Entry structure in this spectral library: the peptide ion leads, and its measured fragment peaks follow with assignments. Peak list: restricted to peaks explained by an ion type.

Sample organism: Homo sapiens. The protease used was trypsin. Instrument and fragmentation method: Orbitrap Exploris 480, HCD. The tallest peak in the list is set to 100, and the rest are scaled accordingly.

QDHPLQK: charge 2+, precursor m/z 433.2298
[129.102] 100 = y1-H2O+
[130.086] 39 = y1-NH3+
[147.113] 67 = y1+
[226.082] 14 = b2-H2O+
[257.161] 13 = y2-H2O+
[258.145] 27 = y2-NH3+
[275.172] 19 = y2+
[311.687] 23 = y5++
[339.203] 18 = int PLQ
[363.141] 31 = b3-H2O+
[364.125] 49 = b3-NH3+
[381.152] 11 = b3+
[424.225] 83 = precursor-H2O++
[424.715] 82 = precursor-NH3++
[485.308] 64 = y4+
[573.279] 8 = b5-H2O+
[574.263] 19 = b5-NH3+
[622.368] 13 = y5+
[701.337] 11 = b6-H2O+
[702.325] 13 = b6-NH3+
[719.348] 11 = b6+
Probability correct: 0.95

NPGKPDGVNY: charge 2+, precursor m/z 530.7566
[136.076] 100 = imm(Y)
[182.081] 56 = y1+
[184.108] 15 = a2+
[195.076] 19 = b2-NH3+
[212.103] 12 = b2+
[252.098] 13 = b3-NH3+
[279.098] 43 = y2-NH3+
[283.177] 17 = int PGK
[296.124] 40 = y2+
[341.182] 10 = int KPD
[369.177] 13 = int PDGV
[473.735] 38 = y9++
[483.220] 15 = int PDGVN
[664.295] 19 = y6+
[765.389] 26 = b8+
[849.412] 19 = y8+
[879.431] 10 = b9+
[946.459] 13 = y9+
Probability correct: 0.99